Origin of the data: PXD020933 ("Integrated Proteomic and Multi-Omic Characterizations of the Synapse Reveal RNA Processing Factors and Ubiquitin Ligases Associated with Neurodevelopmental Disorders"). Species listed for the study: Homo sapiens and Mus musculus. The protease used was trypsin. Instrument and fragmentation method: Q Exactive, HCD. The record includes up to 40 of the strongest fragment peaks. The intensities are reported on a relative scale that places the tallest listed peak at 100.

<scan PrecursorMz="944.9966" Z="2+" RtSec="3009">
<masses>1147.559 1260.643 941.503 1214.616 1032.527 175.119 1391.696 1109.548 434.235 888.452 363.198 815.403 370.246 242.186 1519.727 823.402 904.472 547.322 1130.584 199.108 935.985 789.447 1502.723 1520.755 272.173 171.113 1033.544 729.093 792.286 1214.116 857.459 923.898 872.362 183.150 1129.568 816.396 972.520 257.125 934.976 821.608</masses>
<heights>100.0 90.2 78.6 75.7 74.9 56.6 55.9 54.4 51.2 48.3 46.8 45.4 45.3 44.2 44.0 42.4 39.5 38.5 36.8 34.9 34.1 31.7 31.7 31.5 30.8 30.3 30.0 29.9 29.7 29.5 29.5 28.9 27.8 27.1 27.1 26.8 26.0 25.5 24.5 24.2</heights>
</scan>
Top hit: LKQQMLDQDELLASTR
Match confidence: very high
PTMs: none
Elemental formula: C79H137N23O28S
Precursor error: +3.3 ppm
Matched intensity: 53%
Bonds covered: 13 of 15
Observed mass: 1887.979 Da
Residues the ladder does not order: E10-L11, S14-T15
Annotated peaks:
ion	m/z
y1	175.119
b2	242.186
QQ internal	257.125
y3	363.198
b3	370.246
y4	434.235
y5	547.322
y7	789.447
y14-H2O 2+	815.403
b7	857.459
y15 2+	888.452
y8	904.472
precursor-H2O 2+	935.985
y9	1032.527
y10	1147.559
y11	1260.643
y12	1391.696
y13-NH3	1502.723